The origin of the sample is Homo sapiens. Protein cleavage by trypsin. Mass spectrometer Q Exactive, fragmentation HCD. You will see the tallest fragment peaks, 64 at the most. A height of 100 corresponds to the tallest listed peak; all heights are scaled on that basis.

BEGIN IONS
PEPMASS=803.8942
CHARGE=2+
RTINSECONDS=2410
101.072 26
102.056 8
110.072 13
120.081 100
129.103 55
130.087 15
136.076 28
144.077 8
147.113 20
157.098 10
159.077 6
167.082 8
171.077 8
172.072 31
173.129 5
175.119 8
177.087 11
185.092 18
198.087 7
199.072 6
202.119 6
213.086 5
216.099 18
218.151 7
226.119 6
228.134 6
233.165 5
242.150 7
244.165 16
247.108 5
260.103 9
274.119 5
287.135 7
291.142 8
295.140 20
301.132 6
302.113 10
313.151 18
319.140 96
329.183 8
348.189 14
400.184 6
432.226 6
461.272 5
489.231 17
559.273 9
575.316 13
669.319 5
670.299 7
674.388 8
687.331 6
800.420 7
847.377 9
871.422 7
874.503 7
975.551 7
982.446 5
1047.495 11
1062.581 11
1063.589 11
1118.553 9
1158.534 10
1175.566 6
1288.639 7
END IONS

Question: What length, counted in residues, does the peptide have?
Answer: Residues: 15.

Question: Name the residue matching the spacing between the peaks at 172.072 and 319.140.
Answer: The residue matching the gap of 147.068 is phenylalanine (F), residue mass 147.068.

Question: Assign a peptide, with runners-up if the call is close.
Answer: NGFIQSLKDDPSQSA
How sure: very strong, 99%

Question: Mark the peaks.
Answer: 101.072: imm. Q, 120.081: imm. F, 144.077: a(2), 157.098: PS-CO internal, 159.077: y(2)-H2O, 167.082: PS-H2O internal, 172.072: b(2), 177.087: y(2), 185.092: PS internal, 198.087: QS-H2O internal, 213.086: DP internal, 216.099: QS internal, 242.150: IQ internal, 287.135: y(3)-H2O, 291.142: a(3), 295.140: PSQ-H2O internal, 301.132: b(3)-H2O, 302.113: b(3)-NH3, 313.151: PSQ internal, 319.140: b(3), 329.183: IQS internal, 400.184: PSQS internal, 432.226: b(4), 489.231: y(5), 847.377: y(8), 1047.495: y(10), 1118.553: b(10), 1158.534: y(11)-NH3, 1288.639: y(12)

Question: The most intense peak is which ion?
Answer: Ion imm. F is the peak at m/z 120.081: the immonium ion of phenylalanine.